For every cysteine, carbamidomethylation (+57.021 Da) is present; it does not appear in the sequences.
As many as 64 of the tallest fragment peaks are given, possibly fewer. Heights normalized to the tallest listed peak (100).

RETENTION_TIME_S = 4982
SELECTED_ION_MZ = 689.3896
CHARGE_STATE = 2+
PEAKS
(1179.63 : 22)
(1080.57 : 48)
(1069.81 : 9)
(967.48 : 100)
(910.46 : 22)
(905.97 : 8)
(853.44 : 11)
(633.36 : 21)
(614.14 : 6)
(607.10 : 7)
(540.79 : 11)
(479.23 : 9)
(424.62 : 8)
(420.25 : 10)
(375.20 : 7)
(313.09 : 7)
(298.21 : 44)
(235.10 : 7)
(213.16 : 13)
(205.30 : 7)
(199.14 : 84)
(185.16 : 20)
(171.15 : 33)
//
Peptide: VVVLGGGYGGVTTAK
ID confidence: 0.99
Other possibilities: -
Formula: C62H104N16O19
Calculated mass: 1376.7664 Da
Precursor error: -1.2 ppm
Protein's organism: Aquifex aeolicus
Measured neutral mass: 1376.765 Da
Residues the ladder does not order: G7-Y8, G9-V11, T12-K15
Fragment ions: y4 420.25, y7 633.36, y9 853.44, y10 910.46, y11 967.48, y12 1080.57, y12^2+ 540.79, y13 1179.63, b2 199.14, b3 298.21, a2 171.15, int(VL-28) 185.16, int(VL) 213.16

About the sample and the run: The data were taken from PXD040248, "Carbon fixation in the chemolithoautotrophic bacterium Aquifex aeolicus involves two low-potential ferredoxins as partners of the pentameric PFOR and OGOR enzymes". The sample analysed here came from Aquifex aeolicus. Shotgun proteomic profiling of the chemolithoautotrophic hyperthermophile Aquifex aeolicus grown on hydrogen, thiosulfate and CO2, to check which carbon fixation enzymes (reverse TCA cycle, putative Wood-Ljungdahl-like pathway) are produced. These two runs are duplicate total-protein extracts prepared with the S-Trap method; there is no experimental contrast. Conditions of this sample: strain: VF5; material: cells; medium: SME mineral medium with H2/CO2 and thiosulfate; time: late exponential phase; extract: soluble fraction. The protease used was trypsin. Fragmentation: HCD; instrument: Q Exactive.